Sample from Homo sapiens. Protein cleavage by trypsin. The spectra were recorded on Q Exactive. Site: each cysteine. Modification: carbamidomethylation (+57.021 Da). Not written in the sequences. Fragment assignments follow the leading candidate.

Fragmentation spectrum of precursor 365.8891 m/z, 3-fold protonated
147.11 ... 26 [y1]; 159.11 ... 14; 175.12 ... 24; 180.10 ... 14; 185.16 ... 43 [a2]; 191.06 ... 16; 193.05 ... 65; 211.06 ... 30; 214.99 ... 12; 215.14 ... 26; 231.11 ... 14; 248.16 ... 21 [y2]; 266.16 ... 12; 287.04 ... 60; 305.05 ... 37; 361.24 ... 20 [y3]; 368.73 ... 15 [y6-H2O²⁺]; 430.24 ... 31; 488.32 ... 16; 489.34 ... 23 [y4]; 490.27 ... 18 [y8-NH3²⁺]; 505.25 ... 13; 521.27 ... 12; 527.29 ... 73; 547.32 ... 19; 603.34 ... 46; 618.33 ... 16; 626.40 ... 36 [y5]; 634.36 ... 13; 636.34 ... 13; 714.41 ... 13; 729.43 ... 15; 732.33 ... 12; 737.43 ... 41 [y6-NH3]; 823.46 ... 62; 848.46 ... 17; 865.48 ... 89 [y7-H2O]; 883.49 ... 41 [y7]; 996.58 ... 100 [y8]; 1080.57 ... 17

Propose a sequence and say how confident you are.
VLEQHKLTK - almost certain

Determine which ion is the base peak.
m/z: 996.58 | Ion: y8 | Description: the last 8 residues (LEQHKLTK), charge 1+